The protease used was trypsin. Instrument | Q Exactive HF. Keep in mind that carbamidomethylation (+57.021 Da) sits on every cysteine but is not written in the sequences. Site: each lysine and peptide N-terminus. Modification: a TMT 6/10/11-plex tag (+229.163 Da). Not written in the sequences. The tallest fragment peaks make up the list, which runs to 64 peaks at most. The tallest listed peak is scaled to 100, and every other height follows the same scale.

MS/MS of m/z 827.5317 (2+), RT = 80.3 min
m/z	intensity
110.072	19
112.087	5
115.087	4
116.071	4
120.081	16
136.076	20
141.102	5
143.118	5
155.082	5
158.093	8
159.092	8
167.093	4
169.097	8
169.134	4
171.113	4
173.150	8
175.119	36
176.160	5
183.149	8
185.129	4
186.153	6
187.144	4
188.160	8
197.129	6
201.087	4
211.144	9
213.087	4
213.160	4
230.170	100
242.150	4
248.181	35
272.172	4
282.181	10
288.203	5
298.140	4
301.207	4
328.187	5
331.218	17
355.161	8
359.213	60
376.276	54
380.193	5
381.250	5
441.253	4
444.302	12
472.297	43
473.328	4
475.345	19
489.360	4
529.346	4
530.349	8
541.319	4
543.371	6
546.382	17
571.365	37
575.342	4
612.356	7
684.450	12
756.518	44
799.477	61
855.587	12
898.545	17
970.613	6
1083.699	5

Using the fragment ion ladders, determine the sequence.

Precursor m/z 827.5317 at 2+ works out to 1653.049 Da neutral mass.

Stepping through the y ions from the C-terminus, beginning from water plus a proton (19.018):
y1 376.276: +357.258 = K(+229.16)
y2 475.345: +99.069 = V
y3 546.382: +71.037 = A
y5 756.518: +210.136 = a gap (could be L/I + P, in either order)
y6 855.587: +99.069 = V
y7 970.613: +115.026 = D
y8 1083.699: +113.086 = L/I
Spacing between the final y ion and MH+: 570.36 = residues left unassigned

b ladder, read from the N-terminal end, beginning with a proton (1.007):
b1 359.213: +358.206 = E with the terminal +229.16
b2 472.297: +113.084 = L/I
b3 571.365: +99.068 = V
b4 684.450: +113.085 = L/I
b5 799.477: +115.027 = D
b6 898.545: +99.068 = V

Result: ELVLDV<210.136>AVK, incomplete where a mass is shown. Each L may be isoleucine.

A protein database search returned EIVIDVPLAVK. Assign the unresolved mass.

PL weighs 210.137, for the gap of 210.136.
Calculated mass 1653.048 Da; observed 1653.049 Da.

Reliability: 0.99
Matched peaks:
- int AV-CO, 143.118
- int VP-CO, 169.134
- int AV, 171.113
- int PL-CO, 183.149
- int LA, 185.129
- int VP, 197.129
- int PL, 211.144
- int IV, 213.160
- cleaved tag, 230.170
- int PLA, 282.181
- int VID, 328.187
- a1, 331.218
- b1, 359.213
- y1, 376.276
- int VPLA, 381.250
- a2, 444.302
- b2, 472.297
- y2, 475.345
- a3, 543.371
- y3, 546.382
- b3, 571.365
- b4, 684.450
- y5, 756.518
- b5, 799.477
- y6, 855.587
- b6, 898.545
- y7, 970.613
- y8, 1083.699